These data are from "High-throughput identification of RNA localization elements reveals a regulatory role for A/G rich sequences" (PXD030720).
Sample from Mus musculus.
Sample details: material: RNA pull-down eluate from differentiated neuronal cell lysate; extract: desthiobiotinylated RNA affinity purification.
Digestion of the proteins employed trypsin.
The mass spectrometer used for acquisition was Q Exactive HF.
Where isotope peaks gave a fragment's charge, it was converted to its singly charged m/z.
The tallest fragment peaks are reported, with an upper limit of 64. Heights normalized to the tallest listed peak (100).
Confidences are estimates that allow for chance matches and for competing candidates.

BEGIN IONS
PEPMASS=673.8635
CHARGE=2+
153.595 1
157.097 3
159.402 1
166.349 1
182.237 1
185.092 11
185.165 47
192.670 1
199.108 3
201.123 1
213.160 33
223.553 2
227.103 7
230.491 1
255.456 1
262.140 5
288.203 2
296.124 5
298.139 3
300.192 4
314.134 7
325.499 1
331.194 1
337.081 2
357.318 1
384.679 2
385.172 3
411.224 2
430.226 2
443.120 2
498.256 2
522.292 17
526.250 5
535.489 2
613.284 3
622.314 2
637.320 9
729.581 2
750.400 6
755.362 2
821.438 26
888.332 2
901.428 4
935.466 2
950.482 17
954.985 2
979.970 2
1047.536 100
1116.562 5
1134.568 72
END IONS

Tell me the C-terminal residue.
K (lysine).

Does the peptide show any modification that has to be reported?
No.

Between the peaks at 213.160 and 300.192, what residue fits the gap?
With a residue mass of 87.032, serine (S) matches the gap of 87.032.

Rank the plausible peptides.
LVSPEALDFLDK
Chance of being right: 99%

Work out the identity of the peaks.
157.097 int. SP-CO, 185.092 int. SP, 185.165 a2, 199.108 int. PE-CO, 213.160 b2, 227.103 int. PE, 262.140 y2, 296.124 int. SPE-H2O, 298.139 int. PEA, 300.192 b3, 314.134 int. SPE, 385.172 int. SPEA, 411.224 y7++, 522.292 y4, 526.250 int. PEALD, 637.320 y5, 750.400 y6, 821.438 y7, 950.482 y8, 1047.536 y9, 1116.562 y10-H2O, 1134.568 y10

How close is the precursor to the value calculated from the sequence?
The error is -0.4 ppm, given a calculated m/z of 673.8637.

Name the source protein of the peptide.
Casein kinase II subunit alpha (Csnk2a1, Q60737), residues 292 to 303.